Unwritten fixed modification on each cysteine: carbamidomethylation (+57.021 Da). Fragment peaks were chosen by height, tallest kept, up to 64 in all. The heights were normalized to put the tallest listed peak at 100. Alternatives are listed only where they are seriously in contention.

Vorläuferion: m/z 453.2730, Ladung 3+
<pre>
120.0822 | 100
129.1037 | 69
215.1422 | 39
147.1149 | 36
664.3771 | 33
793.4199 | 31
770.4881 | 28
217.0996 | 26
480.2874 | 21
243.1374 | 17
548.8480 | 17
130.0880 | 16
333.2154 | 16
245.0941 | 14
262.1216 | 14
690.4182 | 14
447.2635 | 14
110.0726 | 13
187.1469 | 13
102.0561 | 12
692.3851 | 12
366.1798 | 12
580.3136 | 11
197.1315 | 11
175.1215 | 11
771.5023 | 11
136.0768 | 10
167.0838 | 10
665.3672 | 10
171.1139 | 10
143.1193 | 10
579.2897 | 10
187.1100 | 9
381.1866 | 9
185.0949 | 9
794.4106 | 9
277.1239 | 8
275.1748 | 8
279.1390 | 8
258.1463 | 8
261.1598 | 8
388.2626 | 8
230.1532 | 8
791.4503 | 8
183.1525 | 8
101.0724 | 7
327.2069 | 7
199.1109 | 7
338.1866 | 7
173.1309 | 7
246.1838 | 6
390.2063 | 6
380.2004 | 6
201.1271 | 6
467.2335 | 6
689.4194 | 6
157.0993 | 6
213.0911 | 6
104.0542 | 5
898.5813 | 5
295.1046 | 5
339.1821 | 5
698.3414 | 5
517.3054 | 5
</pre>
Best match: FNPTKPLLSVNK - almost certain
Modified residues: none | Matched intensity: 37% | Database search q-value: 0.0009 | From protein: Ataxin-2-like protein (ATXN2L, Q8WWM7) | Protein positions: 666-677 | Protein's organism: Homo sapiens | Precursor neutral mass: 1356.797 Da | Specificity: one end was not made by the enzyme
Matched peaks:
<pre>
120.0822 | 100 "imm(F)"
129.1037 | 69 "y1-H2O"
215.1422 | 39 "?"
147.1149 | 36 "y1"
664.3771 | 33 "?"
793.4199 | 31 "?"
770.4881 | 28 "y7"
217.0996 | 26 "?"
480.2874 | 21 "?"
243.1374 | 17 "?"
548.8480 | 17 "y10++"
130.0880 | 16 "y1-NH3"
333.2154 | 16 "?"
245.0941 | 14 "b2-NH3"
262.1216 | 14 "b2"
690.4182 | 14 "?"
447.2635 | 14 "y4"
110.0726 | 13 "?"
187.1469 | 13 "?"
102.0561 | 12 "?"
692.3851 | 12 "?"
366.1798 | 12 "?"
580.3136 | 11 "?"
197.1315 | 11 "?"
175.1215 | 11 "?"
771.5023 | 11 "?"
136.0768 | 10 "?"
167.0838 | 10 "?"
665.3672 | 10 "?"
171.1139 | 10 "?"
143.1193 | 10 "?"
579.2897 | 10 "?"
187.1100 | 9 "?"
381.1866 | 9 "?"
185.0949 | 9 "?"
794.4106 | 9 "?"
277.1239 | 8 "?"
275.1748 | 8 "?"
279.1390 | 8 "?"
258.1463 | 8 "?"
261.1598 | 8 "y2"
388.2626 | 8 "?"
230.1532 | 8 "?"
791.4503 | 8 "?"
183.1525 | 8 "?"
101.0724 | 7 "?"
327.2069 | 7 "internal PTK"
199.1109 | 7 "?"
338.1866 | 7 "?"
173.1309 | 7 "?"
246.1838 | 6 "?"
390.2063 | 6 "?"
380.2004 | 6 "?"
201.1271 | 6 "?"
467.2335 | 6 "?"
689.4194 | 6 "?"
157.0993 | 6 "?"
213.0911 | 6 "?"
104.0542 | 5 "?"
898.5813 | 5 "y8"
295.1046 | 5 "?"
339.1821 | 5 "?"
698.3414 | 5 "?"
517.3054 | 5 "?"
</pre>

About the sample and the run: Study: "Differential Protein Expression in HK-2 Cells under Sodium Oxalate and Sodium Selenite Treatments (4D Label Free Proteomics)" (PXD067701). organism=Homo sapiens. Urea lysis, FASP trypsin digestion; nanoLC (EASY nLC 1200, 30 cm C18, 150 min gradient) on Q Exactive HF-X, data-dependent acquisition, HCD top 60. The proteins were cleaved with trypsin. Fragmentation by HCD.